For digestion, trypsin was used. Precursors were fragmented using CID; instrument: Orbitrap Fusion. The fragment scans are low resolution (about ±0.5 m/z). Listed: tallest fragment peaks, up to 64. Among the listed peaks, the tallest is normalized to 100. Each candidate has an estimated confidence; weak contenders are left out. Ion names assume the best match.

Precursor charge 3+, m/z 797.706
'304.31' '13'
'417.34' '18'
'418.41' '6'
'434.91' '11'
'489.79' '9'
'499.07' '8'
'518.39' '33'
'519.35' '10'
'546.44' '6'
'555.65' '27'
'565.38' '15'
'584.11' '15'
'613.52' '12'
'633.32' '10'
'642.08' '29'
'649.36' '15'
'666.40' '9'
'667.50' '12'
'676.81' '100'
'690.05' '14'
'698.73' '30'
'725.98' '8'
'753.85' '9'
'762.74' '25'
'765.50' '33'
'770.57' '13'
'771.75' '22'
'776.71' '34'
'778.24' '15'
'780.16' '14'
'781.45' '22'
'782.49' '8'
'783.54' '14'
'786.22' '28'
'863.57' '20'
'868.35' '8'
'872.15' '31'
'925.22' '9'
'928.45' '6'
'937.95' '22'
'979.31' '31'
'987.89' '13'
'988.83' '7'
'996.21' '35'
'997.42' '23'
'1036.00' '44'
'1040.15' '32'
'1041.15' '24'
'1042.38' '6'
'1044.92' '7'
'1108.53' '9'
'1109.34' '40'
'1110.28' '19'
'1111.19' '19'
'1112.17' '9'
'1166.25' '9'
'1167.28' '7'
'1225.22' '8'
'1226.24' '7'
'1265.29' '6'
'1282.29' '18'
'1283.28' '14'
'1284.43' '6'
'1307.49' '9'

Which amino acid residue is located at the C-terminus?
Arginine [R].

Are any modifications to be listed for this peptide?
Yes (a TMT 6/10/11-plex tag on the N-terminus and oxidation on M13).

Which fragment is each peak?
b11 2+ at 676.81, b8 at 1109.34, b7 at 996.21, y4 at 518.39, y8 at 1040.15, b14 2+ at 872.15, y12 2+ at 698.73, y11 2+ at 642.08, y13 2+ at 762.74, y8 isotope at 1041.15, y15 2+ at 863.57, b8 isotope at 1110.28, y11 at 1282.29, y5 at 649.36, b9 2+ at 584.11, y6 at 778.24, y11 isotope at 1283.28, b16 2+ at 987.89, y10 2+ at 613.52, y4 isotope at 519.35, b9 at 1166.25, y7 at 925.22, y10 at 1225.22, b6 at 868.35, b9 isotope at 1167.28, y10 isotope at 1226.24, b15-H2O 2+ at 928.45, y11-NH3 at 1265.29

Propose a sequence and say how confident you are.
(tmt)-STFTDSQLGNADM(ox)EMTLER
Confidence: 99%

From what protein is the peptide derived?
Plakophilin-2 (PKP2, Q99959), residues 337 to 355.

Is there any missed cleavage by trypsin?
None were missed.

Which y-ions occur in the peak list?
y4, y5, y6, y7, y8, y10, y11, y12, y13 and y15.